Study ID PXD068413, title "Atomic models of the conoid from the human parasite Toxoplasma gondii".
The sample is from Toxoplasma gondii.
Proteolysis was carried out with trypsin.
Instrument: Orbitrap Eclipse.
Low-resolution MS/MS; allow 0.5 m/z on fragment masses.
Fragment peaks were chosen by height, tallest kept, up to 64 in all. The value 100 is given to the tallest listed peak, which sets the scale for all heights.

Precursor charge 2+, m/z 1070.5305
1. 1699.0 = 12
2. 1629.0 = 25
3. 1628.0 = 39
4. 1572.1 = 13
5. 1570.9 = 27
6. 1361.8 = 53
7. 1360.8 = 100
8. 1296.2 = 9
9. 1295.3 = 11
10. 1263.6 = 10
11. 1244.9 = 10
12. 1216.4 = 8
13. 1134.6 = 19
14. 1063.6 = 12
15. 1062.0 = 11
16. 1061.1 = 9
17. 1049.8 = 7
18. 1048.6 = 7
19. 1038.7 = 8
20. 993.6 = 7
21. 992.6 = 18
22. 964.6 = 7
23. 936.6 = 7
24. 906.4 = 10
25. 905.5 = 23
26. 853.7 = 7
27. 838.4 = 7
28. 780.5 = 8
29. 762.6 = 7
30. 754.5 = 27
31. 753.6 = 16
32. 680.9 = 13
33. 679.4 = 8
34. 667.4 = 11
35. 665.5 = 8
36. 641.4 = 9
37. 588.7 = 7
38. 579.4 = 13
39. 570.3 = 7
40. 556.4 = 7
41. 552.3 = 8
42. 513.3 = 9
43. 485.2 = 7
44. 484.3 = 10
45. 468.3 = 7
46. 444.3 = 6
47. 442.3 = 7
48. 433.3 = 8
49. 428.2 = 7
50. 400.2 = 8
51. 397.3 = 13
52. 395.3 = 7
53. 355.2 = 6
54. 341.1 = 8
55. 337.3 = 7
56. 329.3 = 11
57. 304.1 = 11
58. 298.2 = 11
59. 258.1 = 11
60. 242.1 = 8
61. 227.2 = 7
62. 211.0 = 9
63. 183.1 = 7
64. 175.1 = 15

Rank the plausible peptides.
LAGEAAGPLPEAASPEFVEER - 99%

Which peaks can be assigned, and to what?
175.1 y1, 242.1 b3, 304.1 y2, 433.3 y3, 442.3 b5, 513.3 b6, 552.3 b7-H2O, 570.3 b7, 667.4 b8, 679.4 y5, 680.9 y12 2+, 762.6 b9-H2O, 780.5 b9, 905.5 y7, 906.4 y7 13C, 992.6 y8, 993.6 y8 13C, 1063.6 y9, 1134.6 y10, 1263.6 y11, 1360.8 y12, 1361.8 y12 13C, 1570.9 y14, 1628.0 y15, 1629.0 y15 13C, 1699.0 y16

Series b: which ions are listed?
b3, b5, b6, b7, b8 and b9.

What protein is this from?
Pre-rRNA processing protein (TGME49_225125, S8GF05), residues 1887 to 1907.

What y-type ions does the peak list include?
y1, y2, y3, y5, y7, y8, y9, y10, y11, y12, y14, y15 and y16.